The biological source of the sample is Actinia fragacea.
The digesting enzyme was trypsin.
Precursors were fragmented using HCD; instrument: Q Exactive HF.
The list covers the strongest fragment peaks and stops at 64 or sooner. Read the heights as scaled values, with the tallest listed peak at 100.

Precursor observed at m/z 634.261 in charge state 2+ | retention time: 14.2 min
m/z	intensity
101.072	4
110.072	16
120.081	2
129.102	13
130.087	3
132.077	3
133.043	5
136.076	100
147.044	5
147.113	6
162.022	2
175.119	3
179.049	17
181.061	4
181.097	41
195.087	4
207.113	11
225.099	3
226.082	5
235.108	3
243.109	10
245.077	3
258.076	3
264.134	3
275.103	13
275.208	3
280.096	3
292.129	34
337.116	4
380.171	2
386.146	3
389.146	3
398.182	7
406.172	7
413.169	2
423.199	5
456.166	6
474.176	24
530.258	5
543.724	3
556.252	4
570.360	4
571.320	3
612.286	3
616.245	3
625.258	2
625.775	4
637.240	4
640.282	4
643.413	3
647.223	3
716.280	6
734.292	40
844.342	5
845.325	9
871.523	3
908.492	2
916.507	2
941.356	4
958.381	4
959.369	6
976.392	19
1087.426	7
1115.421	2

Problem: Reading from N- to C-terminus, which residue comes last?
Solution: Cysteine [C].

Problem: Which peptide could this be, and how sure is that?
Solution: YQNQPYHGTC(+57.02)
Reliability: almost certain

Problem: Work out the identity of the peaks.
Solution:
y1: 179.049
y2: 280.096
y3: 337.116
y4: 474.176
y5: 637.240
y6: 734.292
y8: 976.392
b2: 292.129
b3: 406.172
y4-H2O: 456.166
y6-H2O: 716.280
y7-H2O: 844.342
y7-NH3: 845.325
y8-H2O: 958.381
y8-NH3: 959.369
y9-NH3: 1087.426
y9-H2O²⁺: 543.724
b2-NH3: 275.103
b3-NH3: 389.146
a2: 264.134
precursor-H2O²⁺: 625.258
int(HG): 195.087
int(QN): 243.109
int(PYH): 398.182
int(PYHGT): 556.252
imm Q: 101.072
imm H: 110.072
imm C(cam): 133.043
imm Y: 136.076

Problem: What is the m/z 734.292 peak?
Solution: Peak m/z 734.292 -> y6: the last 6 residues (PYHGTC), charge 1+.

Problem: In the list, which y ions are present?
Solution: y1, y2, y3, y4, y5, y6 and y8.

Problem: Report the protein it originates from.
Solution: Four and a half LIM domains protein 2-like (LOC116299766, A0A6P8IAU5, Actinia tenebrosa), residues 19 to 28.

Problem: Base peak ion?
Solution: Ion: imm Y. m/z: 136.076. Corresponds to the immonium ion of tyrosine.